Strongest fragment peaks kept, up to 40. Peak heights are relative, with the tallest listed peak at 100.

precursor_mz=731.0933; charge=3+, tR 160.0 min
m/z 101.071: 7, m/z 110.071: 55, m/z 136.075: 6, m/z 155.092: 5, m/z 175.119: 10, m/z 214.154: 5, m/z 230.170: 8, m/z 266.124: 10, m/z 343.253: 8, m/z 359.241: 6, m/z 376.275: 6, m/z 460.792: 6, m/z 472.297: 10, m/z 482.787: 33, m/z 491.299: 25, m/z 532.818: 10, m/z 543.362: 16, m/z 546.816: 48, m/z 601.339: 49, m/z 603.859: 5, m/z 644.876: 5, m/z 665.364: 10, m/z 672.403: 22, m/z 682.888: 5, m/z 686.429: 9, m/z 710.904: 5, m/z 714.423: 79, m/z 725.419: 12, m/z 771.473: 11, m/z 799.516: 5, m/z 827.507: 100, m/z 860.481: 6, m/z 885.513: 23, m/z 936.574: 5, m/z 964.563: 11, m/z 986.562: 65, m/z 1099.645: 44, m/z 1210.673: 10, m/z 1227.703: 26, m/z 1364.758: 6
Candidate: [TMT6plex]-LEEIIHQITNVEAIIAR
Confidence in the match: 0.99
Theoretical neutral mass: 2190.2575 Da; Mass error: +0.3 ppm; Share of listed intensity explained: 90%; Cleavages seen: 15 of 16; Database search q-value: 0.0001; Taxon: Felis catus; Precursor neutral mass: 2190.258 Da
Ions assigned: y1 = 175.119 | y3 = 359.241 | y5 = 543.362 | y6 = 672.403 | y7 = 771.473 | y8 = 885.513 | y9 = 986.562 | y10 = 1099.645 | y11 = 1227.703 | y12 = 1364.758 | y12²⁺ = 682.888 | b1 = 343.253 | b2 = 472.297 | b3 = 601.339 | b4 = 714.423 | b5 = 827.507 | b6 = 964.563 | b6²⁺ = 482.787 | b7²⁺ = 546.816 | b10²⁺ = 710.904 | b13²⁺ = 860.481 | y11-NH3 = 1210.673 | b9-H2O²⁺ = 644.876 | a4 = 686.429 | a5 = 799.516 | a6 = 936.574 | prec-NH3³⁺ = 725.419 | internal HQ = 266.124 | Q immonium = 101.071 | H immonium = 110.071 | whole tag = 230.170

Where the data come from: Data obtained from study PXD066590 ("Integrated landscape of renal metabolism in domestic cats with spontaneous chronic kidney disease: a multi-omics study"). Sample origin: Felis catus. Sample conditions: material: kidney medulla. The sample was digested using trypsin. The spectra were recorded on Orbitrap Fusion Lumos.